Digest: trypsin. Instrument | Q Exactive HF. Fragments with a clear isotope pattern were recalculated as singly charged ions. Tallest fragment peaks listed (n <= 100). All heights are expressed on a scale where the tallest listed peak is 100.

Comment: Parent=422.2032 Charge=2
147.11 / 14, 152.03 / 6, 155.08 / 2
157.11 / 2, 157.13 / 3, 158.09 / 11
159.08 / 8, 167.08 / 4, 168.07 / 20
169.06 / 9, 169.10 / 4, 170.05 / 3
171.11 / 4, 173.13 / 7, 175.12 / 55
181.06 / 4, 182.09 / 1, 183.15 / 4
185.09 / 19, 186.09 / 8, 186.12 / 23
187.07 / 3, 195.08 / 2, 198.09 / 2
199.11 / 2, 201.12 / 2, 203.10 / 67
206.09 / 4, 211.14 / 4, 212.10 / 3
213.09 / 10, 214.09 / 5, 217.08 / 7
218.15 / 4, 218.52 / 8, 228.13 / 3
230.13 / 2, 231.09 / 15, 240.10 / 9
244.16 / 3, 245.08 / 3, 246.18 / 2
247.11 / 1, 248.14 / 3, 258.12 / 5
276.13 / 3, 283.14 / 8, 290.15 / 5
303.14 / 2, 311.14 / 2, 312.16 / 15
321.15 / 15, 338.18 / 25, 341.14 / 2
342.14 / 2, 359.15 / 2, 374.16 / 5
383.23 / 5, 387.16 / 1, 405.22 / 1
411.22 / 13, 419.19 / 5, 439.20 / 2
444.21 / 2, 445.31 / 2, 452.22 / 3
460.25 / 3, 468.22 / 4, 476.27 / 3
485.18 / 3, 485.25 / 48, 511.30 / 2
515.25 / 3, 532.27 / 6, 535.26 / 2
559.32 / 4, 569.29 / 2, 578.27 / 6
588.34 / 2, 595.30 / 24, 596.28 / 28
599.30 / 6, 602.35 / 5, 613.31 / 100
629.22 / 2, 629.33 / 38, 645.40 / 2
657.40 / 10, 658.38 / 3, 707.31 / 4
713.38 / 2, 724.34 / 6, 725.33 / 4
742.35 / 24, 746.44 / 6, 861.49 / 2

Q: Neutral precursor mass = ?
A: 842.392 Da, from (m/z − 1.00728) × 2.

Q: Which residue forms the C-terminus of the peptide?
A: Arginine, symbol R.

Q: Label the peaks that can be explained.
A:
175.12 y1+ +R
338.18 y2+ +Y
485.25 y3+ +F
613.31 y5+ +GA
742.35 y6+ +E
359.15 b4+
157.11 y1-H2O+
158.09 y1-NH3+
321.15 y2-NH3+
468.22 y3-NH3+
596.28 y5-NH3+
724.34 y6-H2O+
725.33 y6-NH3+
213.09 b2-H2O+
341.14 b4-H2O+
203.10 a2+
159.08 internal-EG-CO
169.06 internal-EG-H2O
187.07 internal-EG
276.13 internal-GAF
283.14 internal-FY-CO
311.14 internal-FY
439.20 internal-GAFY

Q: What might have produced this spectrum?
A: TEGAFYR (0.99)

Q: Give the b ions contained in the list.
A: b4.